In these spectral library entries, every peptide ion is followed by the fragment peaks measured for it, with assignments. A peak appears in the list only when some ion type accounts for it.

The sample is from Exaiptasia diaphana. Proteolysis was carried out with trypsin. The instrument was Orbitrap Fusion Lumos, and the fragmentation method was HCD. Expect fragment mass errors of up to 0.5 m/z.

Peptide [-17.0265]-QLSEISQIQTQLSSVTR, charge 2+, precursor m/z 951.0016
picco 175.1 int. 55 y(1)
picco 312.2 int. 60 b(3)
picco 441.3 int. 72 b(4)
picco 554.3 int. 49 b(5)
picco 891.5 int. 82 y(8)
picco 1019.5 int. 100 y(9)
picco 1132.6 int. 79 y(10)
picco 1133.7 int. 53 y(10) 13C
picco 1347.8 int. 85 y(12)
Match probability: 0.99